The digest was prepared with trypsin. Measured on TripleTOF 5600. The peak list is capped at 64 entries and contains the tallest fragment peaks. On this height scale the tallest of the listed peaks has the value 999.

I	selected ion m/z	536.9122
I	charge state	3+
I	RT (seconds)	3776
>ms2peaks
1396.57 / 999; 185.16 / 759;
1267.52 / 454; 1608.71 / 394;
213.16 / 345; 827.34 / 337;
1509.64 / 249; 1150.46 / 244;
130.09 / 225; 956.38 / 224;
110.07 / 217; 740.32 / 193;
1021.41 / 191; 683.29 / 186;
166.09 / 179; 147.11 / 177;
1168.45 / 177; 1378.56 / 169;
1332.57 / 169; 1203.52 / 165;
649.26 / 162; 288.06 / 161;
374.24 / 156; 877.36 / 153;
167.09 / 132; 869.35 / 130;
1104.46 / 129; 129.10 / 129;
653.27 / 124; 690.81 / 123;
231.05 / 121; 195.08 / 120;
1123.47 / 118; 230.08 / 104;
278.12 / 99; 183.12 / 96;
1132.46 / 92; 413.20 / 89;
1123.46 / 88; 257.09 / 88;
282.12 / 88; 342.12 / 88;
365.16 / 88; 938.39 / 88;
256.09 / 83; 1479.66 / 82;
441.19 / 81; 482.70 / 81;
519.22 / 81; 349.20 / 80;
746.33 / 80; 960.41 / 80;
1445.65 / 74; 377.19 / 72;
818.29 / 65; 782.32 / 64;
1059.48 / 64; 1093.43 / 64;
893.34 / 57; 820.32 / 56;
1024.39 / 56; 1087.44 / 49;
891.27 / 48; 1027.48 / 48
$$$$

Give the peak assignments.
147.11: y1 | 374.24: y4 | 782.32: y5 | 869.35: y6 | 956.38: y7 | 1093.43: y8 | 1150.46: y9 | 649.26: y10²⁺ | 1396.57: y11 | 1509.64: y12 | 213.16: b2 | 129.10: y1-H2O | 130.09: y1-NH3 | 938.39: y7-H2O | 1132.46: y9-H2O | 1332.57: y11-CH4SO | 1378.56: y11-H2O | 1445.65: y12-CH4SO | 746.33: y12-H2O²⁺ | 185.16: a2 | 1608.71: p | 282.12: internal-GHS | 342.12: internal-M[+15.9949]GH | 441.19: internal-VM[+15.9949]GH | 110.07: H immonium

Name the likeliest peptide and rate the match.
VIVM[+15.9949]GHSSC[+305.0682]GGIK [fairly confident]

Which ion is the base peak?
m/z 1396.57 corresponds to y11, i.e. the last 11 residues (VMGHSSCGGIK), charge 1+.

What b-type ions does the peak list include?
b2.

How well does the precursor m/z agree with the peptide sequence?
theoretical_mz=536.9108; error=+2.6 ppm.

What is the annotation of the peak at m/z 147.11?
The signal at m/z 147.11 is annotated y1: the last residue (K), charge 1+.